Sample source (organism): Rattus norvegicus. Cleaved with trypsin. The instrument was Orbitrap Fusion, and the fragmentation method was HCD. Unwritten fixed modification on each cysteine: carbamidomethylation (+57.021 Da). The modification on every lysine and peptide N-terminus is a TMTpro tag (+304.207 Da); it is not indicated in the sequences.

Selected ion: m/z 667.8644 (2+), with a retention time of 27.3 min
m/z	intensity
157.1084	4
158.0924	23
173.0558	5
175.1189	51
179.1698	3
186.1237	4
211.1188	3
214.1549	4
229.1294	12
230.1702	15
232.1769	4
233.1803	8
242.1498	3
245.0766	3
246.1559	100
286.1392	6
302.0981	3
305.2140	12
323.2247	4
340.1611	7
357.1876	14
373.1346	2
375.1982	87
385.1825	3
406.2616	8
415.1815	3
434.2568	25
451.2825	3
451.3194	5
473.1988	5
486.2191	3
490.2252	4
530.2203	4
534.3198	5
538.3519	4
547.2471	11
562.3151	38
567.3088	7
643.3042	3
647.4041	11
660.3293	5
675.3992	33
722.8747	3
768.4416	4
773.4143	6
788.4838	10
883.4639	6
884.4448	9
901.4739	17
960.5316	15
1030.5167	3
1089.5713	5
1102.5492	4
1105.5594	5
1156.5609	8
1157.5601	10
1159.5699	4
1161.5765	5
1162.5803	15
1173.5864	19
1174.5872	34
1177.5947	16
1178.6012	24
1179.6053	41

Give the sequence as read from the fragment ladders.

Precursor neutral mass is 1333.714 Da (m/z 667.8644, charge state 2+).

y series read C-terminus first; origin at water plus a proton (19.018):
y1 175.1189: +156.1011 = R
y2 246.1559: +71.0370 = A
y3 375.1982: +129.0423 = E
y4 490.2252: +115.0270 = D
y5 547.2471: +57.0219 = G
y6 660.3293: +113.0822 = L/I
y7 773.4143: +113.0850 = L/I
y8 901.4739: +128.0596 = Q
Last y ion to MH+: 433.25 = E with the terminal +304.21

b ions, from the N-terminus, starting at a proton (1.007):
b1 434.2568: +433.2495 = E with the terminal +304.21
b2 562.3151: +128.0583 = Q
b3 675.3992: +113.0841 = L/I
b4 788.4838: +113.0846 = L/I
b6 960.5316: +172.0478 = a gap (could be D + G, in either order)
b7 1089.5713: +129.0397 = E
End of the b ladder to MH+ - H2O: 227.14 = a gap (could be A + R, or L/I + N, or Q + V, in either order)

The matched peptide is EQILGDEAR, calculated mass 1333.716 Da. Telling L from I takes more than these masses.

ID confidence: almost certain
Marked peaks: 246.1559 -> y2 | 375.1982 -> y3 | 175.1189 -> y1 | 562.3151 -> b2 | 675.3992 -> b3 | 434.2568 -> b1 | 158.0924 -> y1-NH3 | 901.4739 -> y8 | 960.5316 -> b6 | 357.1876 -> y3-H2O | 305.2140 -> cleaved tag | 229.1294 -> y2-NH3 | 647.4041 -> a3 | 547.2471 -> y5 | 788.4838 -> b4 | 884.4448 -> y8-NH3 | 406.2616 -> a1 | 773.4143 -> y7 | 286.1392 -> internal-LGD | 883.4639 -> y8-H2O | 534.3198 -> a2 | 660.3293 -> y6 | 173.0558 -> internal-GD | 1089.5713 -> b7 | 473.1988 -> y4-NH3 | 530.2203 -> y5-NH3 | 214.1549 -> internal-QI-CO | 490.2252 -> y4 | 157.1084 -> y1-H2O | 643.3042 -> y6-NH3 | 245.0766 -> internal-DE | 415.1815 -> internal-LGDE | 242.1498 -> internal-QI | 302.0981 -> internal-GDE | 373.1346 -> internal-GDEA